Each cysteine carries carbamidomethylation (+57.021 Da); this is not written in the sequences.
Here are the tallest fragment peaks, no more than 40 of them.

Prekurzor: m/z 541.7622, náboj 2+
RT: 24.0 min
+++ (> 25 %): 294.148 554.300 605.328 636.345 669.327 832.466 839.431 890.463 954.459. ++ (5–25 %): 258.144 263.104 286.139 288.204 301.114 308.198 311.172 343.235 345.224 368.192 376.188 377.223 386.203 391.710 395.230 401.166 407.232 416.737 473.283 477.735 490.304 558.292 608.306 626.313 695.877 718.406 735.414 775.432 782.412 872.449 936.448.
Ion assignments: 294.148 [y2 +M[Oxidation]K], 407.232 [y3 +L], 554.300 [y4 +F], 669.327 [y5 +D], 782.412 [y6 +I], 391.710 [y6 2+], 839.431 [y7 +G], 954.459 [y8 +N[Deamidated]], 477.735 [y8 2+], 301.114 [b4], 343.235 [y3-CH4SO], 490.304 [y4-CH4SO], 605.328 [y5-CH4SO], 775.432 [y7-CH4SO], 890.463 [y8-CH4SO], 936.448 [y8-H2O], 263.104 [DF internal], 286.139 [N[Deamidated]GI internal], 376.188 [IDF internal], 401.166 [N[Deamidated]GID internal]
Likeliest peptide: GAN[Deamidated]GIDFLM[Oxidation]K, probability 0.99
Modifications: deamidation on N3 and oxidation on M9 | Monoisotopic mass: 1081.5114 Da | Explained intensity: 64% | Cleavages seen: 7 of 9 | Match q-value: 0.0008

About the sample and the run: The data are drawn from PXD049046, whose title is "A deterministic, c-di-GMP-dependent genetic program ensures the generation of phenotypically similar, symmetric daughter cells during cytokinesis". Species sampled: Myxococcus xanthus. Recorded for this sample: material: cells; treatment: biotin 100 µM and cephalexin 35 µg/ml; time: 4 h; medium: 1% CTT liquid medium; extract: streptavidin enrichment of biotinylated proteins, on-bead tryptic digest. Proteins were digested with trypsin. The mass spectrometer used was Orbitrap Exploris 480, with HCD as the fragmentation method.